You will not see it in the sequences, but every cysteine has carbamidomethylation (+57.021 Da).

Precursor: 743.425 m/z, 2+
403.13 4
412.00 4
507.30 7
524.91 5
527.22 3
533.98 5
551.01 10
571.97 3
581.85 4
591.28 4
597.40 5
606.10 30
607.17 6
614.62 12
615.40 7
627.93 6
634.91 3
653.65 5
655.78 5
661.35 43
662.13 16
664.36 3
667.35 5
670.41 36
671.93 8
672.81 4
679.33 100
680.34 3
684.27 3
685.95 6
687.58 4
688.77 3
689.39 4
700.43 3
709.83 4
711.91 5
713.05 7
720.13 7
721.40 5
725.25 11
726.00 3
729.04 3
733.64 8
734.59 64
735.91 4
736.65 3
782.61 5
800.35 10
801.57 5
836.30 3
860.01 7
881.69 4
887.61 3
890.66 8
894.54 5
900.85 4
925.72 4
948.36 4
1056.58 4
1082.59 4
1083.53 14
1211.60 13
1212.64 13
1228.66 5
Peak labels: 403.13 y3+ | 1228.66 y11+ | 614.62 y11++ | 800.35 b9+ | 1083.53 b11+ | 1211.60 b12+ | 670.41 b13++ | 661.35 b13-H2O++ | 734.59 precursor-H2O++
Top hit: SAVSGGGRKPWKQK
Confidence: almost certain
Also possible: none
Modified residues: none; Monoisotopic mass: 1484.8212 Da; Intensity explained: 33%; Backbone bonds with an ion: 5 of 13; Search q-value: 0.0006; Protein match: Large ribosomal subunit protein uL4 (rplD, A0A2T5IP90); Protein's organism: Trichococcus patagoniensis

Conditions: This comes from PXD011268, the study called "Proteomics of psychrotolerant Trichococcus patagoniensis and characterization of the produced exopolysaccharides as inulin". The sample derives from Trichococcus patagoniensis. Sample details: strain: DSM 18806T; material: cells; treatment: growth at 0 °C; extract: French press lysate, in-gel tryptic digest; fraction: gel slice d. Cleaved with trypsin. Acquisition: CID on LTQ Orbitrap. Fragment masses are of low resolution, good to about 0.5 m/z.